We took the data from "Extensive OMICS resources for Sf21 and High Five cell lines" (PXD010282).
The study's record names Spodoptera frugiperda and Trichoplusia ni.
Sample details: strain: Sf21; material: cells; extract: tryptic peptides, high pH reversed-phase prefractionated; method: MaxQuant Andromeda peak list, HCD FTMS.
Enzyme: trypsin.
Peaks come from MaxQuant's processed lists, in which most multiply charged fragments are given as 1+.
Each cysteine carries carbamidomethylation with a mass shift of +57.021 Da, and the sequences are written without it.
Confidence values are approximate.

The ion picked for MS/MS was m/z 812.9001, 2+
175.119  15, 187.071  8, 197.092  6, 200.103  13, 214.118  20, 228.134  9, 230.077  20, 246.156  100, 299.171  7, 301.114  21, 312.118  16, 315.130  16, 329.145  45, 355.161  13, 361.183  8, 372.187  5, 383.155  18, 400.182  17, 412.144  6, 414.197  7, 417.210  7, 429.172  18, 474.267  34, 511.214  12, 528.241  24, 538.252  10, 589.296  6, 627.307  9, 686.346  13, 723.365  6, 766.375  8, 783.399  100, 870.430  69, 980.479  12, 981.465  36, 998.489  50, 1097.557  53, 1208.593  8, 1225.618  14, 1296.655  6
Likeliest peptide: VNDAQVQSPPDLDAR
Match confidence: 99%
Could also be: none in contention
Modifications: none
Explained intensity: 96%
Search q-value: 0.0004
Protein: Post-GPI attachment to proteins factor 2-like (LOC118263335, A0A2H1WMS1)
Location: 2-16
Residues the ladder does not order: V1-N2
Explained peaks: 175.119: y(1)+, 246.156: y(2)+, 361.183: y(3)+, 474.267: y(4)+, 589.296: y(5)+, 686.346: y(6)+, 783.399: y(7)+, 870.430: y(8)+, 998.489: y(9)+, 1097.557: y(10)+, 1225.618: y(11)+, 1296.655: y(12)+, 214.118: b(2)+, 329.145: b(3)+, 400.182: b(4)+, 528.241: b(5)+, 627.307: b(6)+, 766.375: y(7)-NH3+, 980.479: y(9)-H2O+, 981.465: y(9)-NH3+, 1208.593: y(11)-NH3+, 197.092: b(2)-NH3+, 312.118: b(3)-NH3+, 383.155: b(4)-NH3+, 511.214: b(5)-NH3+, 372.187: a(4)+, 187.071: int. DA, 200.103: int. AQ, 228.134: int. QV, 230.077: int. ND, 299.171: int. AQV, 301.114: int. NDA, 315.130: int. DAQ, 414.197: int. DAQV, 429.172: int. NDAQ, 538.252: int. PPDLD